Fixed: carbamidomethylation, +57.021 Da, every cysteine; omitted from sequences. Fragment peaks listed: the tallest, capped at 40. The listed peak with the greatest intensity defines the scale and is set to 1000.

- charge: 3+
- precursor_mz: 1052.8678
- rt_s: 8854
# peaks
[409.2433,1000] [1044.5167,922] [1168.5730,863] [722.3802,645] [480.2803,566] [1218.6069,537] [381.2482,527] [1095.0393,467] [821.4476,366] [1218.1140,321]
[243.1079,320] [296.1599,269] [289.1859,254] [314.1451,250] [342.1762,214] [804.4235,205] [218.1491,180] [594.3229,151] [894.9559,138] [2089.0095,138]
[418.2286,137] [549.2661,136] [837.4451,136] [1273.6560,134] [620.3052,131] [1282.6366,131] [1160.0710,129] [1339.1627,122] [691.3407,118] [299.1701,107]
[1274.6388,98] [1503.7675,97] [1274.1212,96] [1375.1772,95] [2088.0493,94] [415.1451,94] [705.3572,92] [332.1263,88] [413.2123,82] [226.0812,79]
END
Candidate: (-17.03)-QIALANQVFTPSDDAVTEAREILAAMEAAK 0.99
PTMs: cyclisation to pyroglutamate on the N-terminus
Chemical formula: C137H222N36O47S
Calculated mass: 3155.5809 Da
Precursor mass error: +0.2 ppm
Matched intensity: 91%
Bonds covered: 18 of 29
Protein match: L-malyl-CoA/beta-methylmalyl-CoA lyase (mclA, Q5LMF5)
Order taken from the database: Q1-A3, P11-D13, A15-V16, T17-I22, A29-K30
Ions assigned: 218.1491 is y2+; 243.1079 is internal-NQ; 289.1859 is y3+; 296.1599 is b3+; 299.1701 is internal-LAN; 314.1451 is internal-ANQ; 332.1263 is internal-AME; 342.1762 is internal-NQV; 381.2482 is a4+; 409.2433 is b4+; 413.2123 is internal-ANQV; 415.1451 is internal-PSDD; 418.2286 is y4+; 480.2803 is b5+; 549.2661 is y5+; 594.3229 is b6+; 620.3052 is y6+; 691.3407 is y7+; 705.3572 is b7-NH3+; 722.3802 is b7+; 804.4235 is y8+; 821.4476 is b8+; 837.4451 is y16++; 894.9559 is y17++; 1044.5167 is y20++; 1095.0393 is y21++; 1168.5730 is y22++; 1218.1140 is y23++; 1218.6069 is y23++ isotope; 1339.1627 is y25++; 1503.7675 is y14+

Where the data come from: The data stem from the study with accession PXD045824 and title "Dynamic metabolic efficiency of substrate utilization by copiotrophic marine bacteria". The study covers Alteromonas macleodii and Ruegeria pomeroyi DSS-3. Conditions of this sample: strain: DSS-3; material: cells; medium: glucose + acetate. Protease for the digest: trypsin. Instrument used: Orbitrap Fusion.